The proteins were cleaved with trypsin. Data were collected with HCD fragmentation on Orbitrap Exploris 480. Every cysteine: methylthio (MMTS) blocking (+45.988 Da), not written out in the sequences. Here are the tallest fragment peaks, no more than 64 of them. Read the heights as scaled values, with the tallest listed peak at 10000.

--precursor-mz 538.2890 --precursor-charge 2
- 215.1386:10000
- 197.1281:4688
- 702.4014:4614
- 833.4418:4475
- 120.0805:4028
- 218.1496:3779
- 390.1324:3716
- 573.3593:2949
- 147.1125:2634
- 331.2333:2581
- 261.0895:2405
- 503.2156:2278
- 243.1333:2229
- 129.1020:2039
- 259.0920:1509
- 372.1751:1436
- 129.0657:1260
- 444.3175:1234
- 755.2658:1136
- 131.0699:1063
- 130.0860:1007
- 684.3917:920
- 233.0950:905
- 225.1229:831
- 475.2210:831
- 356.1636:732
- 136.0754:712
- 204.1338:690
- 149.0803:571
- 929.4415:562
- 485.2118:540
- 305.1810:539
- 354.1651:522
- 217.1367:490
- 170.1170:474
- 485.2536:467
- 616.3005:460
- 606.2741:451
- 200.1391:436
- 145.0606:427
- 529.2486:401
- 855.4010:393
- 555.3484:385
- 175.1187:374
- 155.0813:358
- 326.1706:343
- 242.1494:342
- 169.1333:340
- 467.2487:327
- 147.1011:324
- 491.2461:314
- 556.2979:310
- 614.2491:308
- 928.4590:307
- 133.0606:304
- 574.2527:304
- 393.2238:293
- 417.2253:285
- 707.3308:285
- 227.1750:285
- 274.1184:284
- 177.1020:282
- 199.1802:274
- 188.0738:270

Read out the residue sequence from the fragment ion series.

Converting the precursor at m/z 538.2890 (2+) to neutral mass gives 1074.563 Da.

y series read C-terminus first; origin at water plus a proton (19.018):
y1 147.1125: +128.0947 = K
y2 218.1496: +71.0371 = A
y3 331.2333: +113.0837 = L/I
y4 444.3175: +113.0842 = L/I
y5 573.3593: +129.0418 = E
y6 702.4014: +129.0421 = E
y7 833.4418: +131.0404 = M
From the final y ion to the full peptide (MH+): 242.13 = a gap (could be E + L/I, or K + N, in either order)

b fragments, read from the N-terminus, starting with one proton (1.007):
b2 243.1333: +242.1260 = a gap (could be E + L/I, or K + N, in either order)
b4 503.2156: +260.0823 = a gap (could be E + M, in either order)

Result: <gap 242.1260>MEELLAK, incomplete where a mass is shown. L = Leu or Ile.

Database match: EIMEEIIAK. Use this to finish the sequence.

242.1260 Da is EI, whose residues add up to 242.127.
Total: 1074.563 Da calculated, 1074.563 Da from the precursor.

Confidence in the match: very strong, 99%
Marked peaks:
y1: 147.1125
y2: 218.1496
y3: 331.2333
y4: 444.3175
y5: 573.3593
y6: 702.4014
y7: 833.4418
y7^2: 417.2253
b2: 243.1333
b4: 503.2156
y1-H2O: 129.1020
y1-NH3: 130.0860
y2-H2O: 200.1391
y5-H2O: 555.3484
y6-H2O: 684.3917
b2-H2O: 225.1229
b3-H2O: 356.1636
b5-H2O: 614.2491
a2: 215.1386
a4: 475.2210
internal II-CO: 199.1802
internal II: 227.1750
internal ME-CO: 233.0950
internal EE: 259.0920
internal ME: 261.0895
internal EEI-H2O: 354.1651
internal EEI: 372.1751
internal MEE: 390.1324